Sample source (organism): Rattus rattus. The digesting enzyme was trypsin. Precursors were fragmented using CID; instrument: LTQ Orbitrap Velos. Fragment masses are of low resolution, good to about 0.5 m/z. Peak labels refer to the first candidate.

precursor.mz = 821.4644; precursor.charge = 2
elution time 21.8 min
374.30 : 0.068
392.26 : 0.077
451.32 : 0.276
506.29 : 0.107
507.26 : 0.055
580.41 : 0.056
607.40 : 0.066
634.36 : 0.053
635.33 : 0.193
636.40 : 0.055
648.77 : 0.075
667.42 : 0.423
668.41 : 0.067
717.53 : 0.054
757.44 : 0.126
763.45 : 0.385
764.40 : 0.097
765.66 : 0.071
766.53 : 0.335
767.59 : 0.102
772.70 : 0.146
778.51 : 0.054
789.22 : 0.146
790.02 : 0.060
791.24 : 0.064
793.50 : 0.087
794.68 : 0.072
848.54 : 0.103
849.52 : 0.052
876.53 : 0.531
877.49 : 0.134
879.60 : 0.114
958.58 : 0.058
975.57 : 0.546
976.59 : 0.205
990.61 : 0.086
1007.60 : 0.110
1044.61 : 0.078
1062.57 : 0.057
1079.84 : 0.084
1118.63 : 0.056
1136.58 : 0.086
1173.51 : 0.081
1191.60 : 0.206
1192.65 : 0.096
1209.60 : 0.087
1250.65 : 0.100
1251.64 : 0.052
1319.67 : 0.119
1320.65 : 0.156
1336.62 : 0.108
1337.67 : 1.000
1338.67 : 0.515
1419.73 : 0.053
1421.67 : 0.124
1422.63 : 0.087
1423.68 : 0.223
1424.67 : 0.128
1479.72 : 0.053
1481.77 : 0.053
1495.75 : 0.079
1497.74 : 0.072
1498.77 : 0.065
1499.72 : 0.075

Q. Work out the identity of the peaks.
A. 392.26 is b1+, 451.32 is y1+, 506.29 is b2+, 580.41 is y2+, 607.40 is a3+, 635.33 is b3+, 636.40 is b3+ isotope, 667.42 is y3+, 668.41 is y3+ isotope, 763.45 is b4+, 764.40 is b4+ isotope, 766.53 is y4+, 767.59 is y4+ isotope, 848.54 is a5+, 876.53 is b5+, 877.49 is b5+ isotope, 879.60 is y5+, 958.58 is b6-NH3+, 975.57 is b6+, 976.59 is b6+ isotope, 990.61 is y6-NH3+, 1007.60 is y6+, 1044.61 is b7-H2O+, 1062.57 is b7+, 1118.63 is y7-H2O+, 1136.58 is y7+, 1191.60 is b8+, 1192.65 is b8+ isotope, 1250.65 is y8+, 1251.64 is y8+ isotope

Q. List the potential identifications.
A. (+304.21)-SNEQIVSEK(+304.21), probability 0.99

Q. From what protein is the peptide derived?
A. Calpastatin (Cast, P27321, Rattus norvegicus), residues 122 to 130.

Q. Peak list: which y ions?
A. y1, y2, y3, y4, y5, y6, y7 and y8.